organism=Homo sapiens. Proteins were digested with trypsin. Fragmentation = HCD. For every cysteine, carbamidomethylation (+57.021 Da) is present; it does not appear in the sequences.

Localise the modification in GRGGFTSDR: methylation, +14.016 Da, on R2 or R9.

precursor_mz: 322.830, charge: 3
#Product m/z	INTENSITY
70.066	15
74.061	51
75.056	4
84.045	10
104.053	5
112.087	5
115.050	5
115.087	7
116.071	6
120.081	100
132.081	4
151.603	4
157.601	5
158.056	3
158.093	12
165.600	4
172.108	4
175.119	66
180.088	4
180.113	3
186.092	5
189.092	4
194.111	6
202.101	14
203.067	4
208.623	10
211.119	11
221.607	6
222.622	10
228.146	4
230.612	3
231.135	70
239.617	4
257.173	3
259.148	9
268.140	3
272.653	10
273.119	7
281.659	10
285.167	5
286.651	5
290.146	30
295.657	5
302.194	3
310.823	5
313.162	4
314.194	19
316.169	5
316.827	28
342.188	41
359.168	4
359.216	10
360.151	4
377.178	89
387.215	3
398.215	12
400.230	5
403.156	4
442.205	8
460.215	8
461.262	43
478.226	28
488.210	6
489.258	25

The modified residue is R2: GR(me)GGFTSDR. A modification at R2 accounts for y1 at 175.119, y2 at 290.146 and b4 at 342.188, whereas one at R9 does not.

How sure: 0.99
Assignments:
y1 +R	175.119
y2 +D	290.146
y3 +S	377.178
y3^2	189.092
y4 +T	478.226
y4^2	239.617
b2 +GR(me)	228.146
b3 +G	285.167
b4 +G	342.188
b5 +F	489.258
b6^2 +T	295.657
y1-NH3	158.093
y2-NH3	273.119
y3-H2O	359.168
y3-NH3	360.151
y3-H2O^2	180.088
y4-H2O	460.215
y4-H2O^2	230.612
b2-NH3	211.119
b3-NH3	268.140
b6-H2O^2	286.651
a3	257.173
a4	314.194
a5	461.262
prec-H2O^3	316.827
int GG	115.050
int SD	203.067
imm T	74.061
imm R-NH3	112.087
imm F	120.081